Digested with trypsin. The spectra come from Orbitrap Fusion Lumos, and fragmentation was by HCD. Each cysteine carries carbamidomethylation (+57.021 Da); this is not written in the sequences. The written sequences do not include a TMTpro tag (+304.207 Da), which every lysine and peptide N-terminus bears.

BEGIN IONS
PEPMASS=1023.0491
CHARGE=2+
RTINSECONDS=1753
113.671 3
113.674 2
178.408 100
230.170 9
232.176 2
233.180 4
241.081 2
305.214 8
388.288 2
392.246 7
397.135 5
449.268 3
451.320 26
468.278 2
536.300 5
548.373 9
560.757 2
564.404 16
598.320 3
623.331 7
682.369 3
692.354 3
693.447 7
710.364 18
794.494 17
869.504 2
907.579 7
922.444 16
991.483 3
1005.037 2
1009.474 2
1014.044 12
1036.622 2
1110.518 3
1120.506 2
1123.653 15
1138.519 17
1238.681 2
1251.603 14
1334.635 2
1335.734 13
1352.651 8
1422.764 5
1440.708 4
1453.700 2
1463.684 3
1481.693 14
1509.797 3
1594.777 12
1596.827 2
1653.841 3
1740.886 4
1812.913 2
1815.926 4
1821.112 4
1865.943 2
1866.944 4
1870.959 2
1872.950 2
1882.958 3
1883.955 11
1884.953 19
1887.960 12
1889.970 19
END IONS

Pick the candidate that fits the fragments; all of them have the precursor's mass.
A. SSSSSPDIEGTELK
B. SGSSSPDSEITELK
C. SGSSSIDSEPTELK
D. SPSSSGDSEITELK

B (SGSSSPDSEITELK). The matched b and y ions number 10 for A, 25 for B, 18 for C and 17 for D.

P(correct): 0.99
Annotated peaks:
451.320 y1
564.404 y2
693.447 y3
794.494 y4
907.579 y5
1036.622 y6
1123.653 y7
1238.681 y8
1335.734 y9
1422.764 y10
1509.797 y11
1596.827 y12
1653.841 y13
392.246 b1
449.268 b2
536.300 b3
623.331 b4
710.364 b5
922.444 b7
1009.474 b8
1138.519 b9
1251.603 b10
1352.651 b11
1481.693 b12
1594.777 b13
692.354 b5-H2O
1120.506 b9-H2O
1334.635 b11-H2O
1463.684 b12-H2O
682.369 a5
1110.518 a9
1453.700 a12
1014.044 parent-H2O++
305.214 tag ion